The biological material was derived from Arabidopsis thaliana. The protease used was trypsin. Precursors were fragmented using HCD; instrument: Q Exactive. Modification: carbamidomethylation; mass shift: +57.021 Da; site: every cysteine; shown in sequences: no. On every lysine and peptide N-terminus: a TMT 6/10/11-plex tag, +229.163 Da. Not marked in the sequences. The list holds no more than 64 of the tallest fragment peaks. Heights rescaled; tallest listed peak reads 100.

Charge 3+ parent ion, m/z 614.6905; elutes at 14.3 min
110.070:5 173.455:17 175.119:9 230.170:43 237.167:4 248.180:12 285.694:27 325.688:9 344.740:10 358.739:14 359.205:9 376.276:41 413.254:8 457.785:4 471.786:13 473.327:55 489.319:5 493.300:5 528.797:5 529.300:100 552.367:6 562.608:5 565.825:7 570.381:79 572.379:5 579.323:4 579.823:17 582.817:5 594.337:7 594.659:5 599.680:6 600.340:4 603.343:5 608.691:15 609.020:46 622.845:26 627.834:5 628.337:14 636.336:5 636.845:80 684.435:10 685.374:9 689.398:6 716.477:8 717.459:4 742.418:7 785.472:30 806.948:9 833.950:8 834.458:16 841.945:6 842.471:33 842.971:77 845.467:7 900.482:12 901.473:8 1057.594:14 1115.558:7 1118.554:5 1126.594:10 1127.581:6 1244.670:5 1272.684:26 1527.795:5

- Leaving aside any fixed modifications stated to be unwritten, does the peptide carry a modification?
  No reportable modification.

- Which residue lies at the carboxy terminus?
  K = lysine.

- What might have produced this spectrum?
  EKPEDTNPPK
Match confidence: 0.99

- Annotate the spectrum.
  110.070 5 n/a
173.455 17 n/a
175.119 9 n/a
230.170 43 whole tag
237.167 4 y2 2+
248.180 12 n/a
285.694 27 y3 2+
325.688 9 n/a
344.740 10 n/a
358.739 14 b2 2+
359.205 9 n/a
376.276 41 y1
413.254 8 n/a
457.785 4 n/a
471.786 13 b4 2+
473.327 55 y2
489.319 5 n/a
493.300 5 n/a
528.797 5 n/a
529.300 100 b5 2+
552.367 6 y3-H2O
562.608 5 n/a
565.825 7 n/a
570.381 79 y3
572.379 5 n/a
579.323 4 n/a
579.823 17 b6 2+
582.817 5 n/a
594.337 7 n/a
594.659 5 n/a
599.680 6 n/a
600.340 4 n/a
603.343 5 n/a
608.691 15 precursor-H2O 3+
609.020 46 precursor-NH3 3+
622.845 26 n/a
627.834 5 b7-H2O 2+
628.337 14 b7-NH3 2+
636.336 5 n/a
636.845 80 b7 2+
684.435 10 n/a
685.374 9 b8 2+
689.398 6 n/a
716.477 8 b2
717.459 4 n/a
742.418 7 n/a
785.472 30 y5
806.948 9 n/a
833.950 8 n/a
834.458 16 n/a
841.945 6 n/a
842.471 33 n/a
842.971 77 n/a
845.467 7 n/a
900.482 12 n/a
901.473 8 n/a
1057.594 14 b5
1115.558 7 n/a
1118.554 5 n/a
1126.594 10 y8
1127.581 6 n/a
1244.670 5 n/a
1272.684 26 b7
1527.795 5 n/a

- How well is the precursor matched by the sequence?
  Theory gives m/z 614.6907; the error is then -0.3 ppm.

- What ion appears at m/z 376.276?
  Ion y1 is the peak at m/z 376.276: the last residue (K), charge 1+.

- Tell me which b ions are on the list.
  b2, b4, b5, b6, b7 and b8.